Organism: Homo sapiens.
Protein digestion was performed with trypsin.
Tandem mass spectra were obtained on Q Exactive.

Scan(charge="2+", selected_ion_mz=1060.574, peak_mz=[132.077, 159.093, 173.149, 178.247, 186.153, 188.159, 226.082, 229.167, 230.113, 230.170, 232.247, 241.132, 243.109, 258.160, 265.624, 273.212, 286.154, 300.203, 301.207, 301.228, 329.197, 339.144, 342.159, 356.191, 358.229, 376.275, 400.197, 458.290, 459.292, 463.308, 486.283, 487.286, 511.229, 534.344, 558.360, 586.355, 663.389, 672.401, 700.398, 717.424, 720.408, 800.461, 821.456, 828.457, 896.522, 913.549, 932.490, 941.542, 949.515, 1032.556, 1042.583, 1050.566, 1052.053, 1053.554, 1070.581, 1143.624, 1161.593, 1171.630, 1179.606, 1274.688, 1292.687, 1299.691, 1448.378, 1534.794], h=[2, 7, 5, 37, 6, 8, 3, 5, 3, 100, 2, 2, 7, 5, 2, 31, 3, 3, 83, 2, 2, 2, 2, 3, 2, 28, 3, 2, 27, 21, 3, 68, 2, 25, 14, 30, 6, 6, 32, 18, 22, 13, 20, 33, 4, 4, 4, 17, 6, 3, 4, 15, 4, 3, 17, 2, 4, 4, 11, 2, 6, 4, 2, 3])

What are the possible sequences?
[TMT6plex]-AWVNQLETQTGEASK[TMT6plex] (99%)

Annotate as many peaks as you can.
230.170 (intact tag), 301.207 (b1), 487.286 (b2), 828.457 (b5), 700.398 (b4), 273.212 (a1), 586.355 (b3), 376.275 (y1), 459.292 (a2), 534.344 (y3), 720.408 (y5), 463.308 (y2), 821.456 (y6), 941.542 (b6), 1070.581 (b7), 1050.566 (y8), 558.360 (a3), 800.461 (a5), 1179.606 (y9), 159.093 (imm(W)), 243.109 (internal NQ), 663.389 (y4), 949.515 (y7), 672.401 (a4), 1292.687 (y10), 258.160 (internal WV-28), 932.490 (y7-17), 913.549 (a6), 1171.630 (b8), 1042.583 (a7), 1161.593 (y9-18), 1052.053 (precursor-17^2), 1299.691 (b9), 286.154 (internal WV), 230.113 (internal TQ), 1032.556 (y8-18), 400.197 (internal WVN), 356.191 (internal NQL), 1534.794 (y12), 1053.554 (b7-17), 1274.688 (y10-18)

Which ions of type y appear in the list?
y1, y2, y3, y4, y5, y6, y7, y8, y9, y10 and y12.

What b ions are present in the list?
b1, b2, b3, b4, b5, b6, b7, b8 and b9.

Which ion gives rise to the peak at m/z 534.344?
m/z 534.344 is identified as y3, representing the last 3 residues (ASK), charge 1+.